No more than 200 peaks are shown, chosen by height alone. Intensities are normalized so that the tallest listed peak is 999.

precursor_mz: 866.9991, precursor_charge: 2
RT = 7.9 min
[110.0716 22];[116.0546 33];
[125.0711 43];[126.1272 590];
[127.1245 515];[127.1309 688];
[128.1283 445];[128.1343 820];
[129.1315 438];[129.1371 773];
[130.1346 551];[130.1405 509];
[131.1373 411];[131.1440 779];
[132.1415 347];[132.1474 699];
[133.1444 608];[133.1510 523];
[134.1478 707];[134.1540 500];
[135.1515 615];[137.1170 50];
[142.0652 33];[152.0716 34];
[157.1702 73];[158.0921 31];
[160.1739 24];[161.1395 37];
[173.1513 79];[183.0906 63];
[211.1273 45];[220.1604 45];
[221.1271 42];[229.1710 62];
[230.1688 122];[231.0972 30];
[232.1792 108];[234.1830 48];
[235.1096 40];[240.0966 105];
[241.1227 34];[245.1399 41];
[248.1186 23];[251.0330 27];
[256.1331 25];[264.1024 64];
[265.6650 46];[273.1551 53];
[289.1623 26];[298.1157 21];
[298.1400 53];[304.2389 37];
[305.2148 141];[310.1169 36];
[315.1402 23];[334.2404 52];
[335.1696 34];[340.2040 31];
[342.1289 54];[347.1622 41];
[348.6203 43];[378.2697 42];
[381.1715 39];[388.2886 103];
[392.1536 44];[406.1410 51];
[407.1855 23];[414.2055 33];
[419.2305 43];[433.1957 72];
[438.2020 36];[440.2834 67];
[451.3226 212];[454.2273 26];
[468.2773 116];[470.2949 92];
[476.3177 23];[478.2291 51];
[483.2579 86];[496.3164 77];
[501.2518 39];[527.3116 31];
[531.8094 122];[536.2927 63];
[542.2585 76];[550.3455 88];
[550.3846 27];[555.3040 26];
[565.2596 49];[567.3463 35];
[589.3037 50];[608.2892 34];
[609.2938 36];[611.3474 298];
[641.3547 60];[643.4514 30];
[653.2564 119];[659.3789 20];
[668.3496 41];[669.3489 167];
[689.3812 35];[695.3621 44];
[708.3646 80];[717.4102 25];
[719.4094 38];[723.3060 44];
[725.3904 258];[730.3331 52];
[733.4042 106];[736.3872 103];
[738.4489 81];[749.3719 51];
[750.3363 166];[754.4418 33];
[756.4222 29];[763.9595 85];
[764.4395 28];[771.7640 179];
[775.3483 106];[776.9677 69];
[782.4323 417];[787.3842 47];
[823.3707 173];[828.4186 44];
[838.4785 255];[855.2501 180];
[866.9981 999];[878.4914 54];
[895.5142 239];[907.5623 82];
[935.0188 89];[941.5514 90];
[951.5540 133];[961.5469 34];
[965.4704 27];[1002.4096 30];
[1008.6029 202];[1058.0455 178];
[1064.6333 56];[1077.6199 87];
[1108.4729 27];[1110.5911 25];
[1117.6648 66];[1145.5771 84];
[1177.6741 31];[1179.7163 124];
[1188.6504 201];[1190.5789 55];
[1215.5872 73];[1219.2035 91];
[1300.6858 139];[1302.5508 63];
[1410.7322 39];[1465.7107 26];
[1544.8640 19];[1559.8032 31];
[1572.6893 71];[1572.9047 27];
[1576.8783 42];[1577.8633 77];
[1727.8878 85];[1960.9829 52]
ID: [TMTpro]-YSNILLNC[Carbamidomethyl]K[TMTpro]
Confidence: high
PTMs: a TMTpro tag on the N-terminus, carbamidomethylation on C8 and a TMTpro tag on K9
Explained intensity: 66%
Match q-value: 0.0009
From protein: Sacsin (SACS, Q9NZJ4)
Order not fixed by the main ion series: none
What each peak is: {"866.9981": "p++", "128.1343": "reporter ion", "131.1440": "reporter ion", "129.1371": "reporter ion", "134.1478": "reporter ion", "132.1474": "reporter ion", "127.1309": "reporter ion", "135.1515": "reporter ion", "133.1444": "reporter ion", "126.1272": "reporter ion", "130.1346": "reporter ion", "133.1510": "reporter ion", "127.1245": "reporter ion", "130.1405": "reporter ion", "134.1540": "reporter ion", "128.1283": "reporter ion", "129.1315": "reporter ion", "782.4323": "b4", "131.1373": "reporter ion", "132.1415": "reporter ion", "611.3474": "y2", "725.3904": "y3", "838.4785": "y4", "895.5142": "b5", "451.3226": "y1", "1008.6029": "b6", "669.3489": "b3", "305.2148": "whole tag", "951.5540": "y5", "468.2773": "b1", "708.3646": "y3-NH3", "440.2834": "a1", "641.3547": "a3", "1064.6333": "y6", "878.4914": "b5-NH3", "754.4418": "a4", "527.3116": "a2", "555.3040": "b2"}

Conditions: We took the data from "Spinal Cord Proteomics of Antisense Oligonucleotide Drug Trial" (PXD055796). Sample species: Homo sapiens. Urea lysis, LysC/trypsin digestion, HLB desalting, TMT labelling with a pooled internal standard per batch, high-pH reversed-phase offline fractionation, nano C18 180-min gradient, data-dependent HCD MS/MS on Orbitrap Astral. Enzymatic digestion was performed using trypsin. The spectra come from Orbitrap Astral, and fragmentation was by HCD.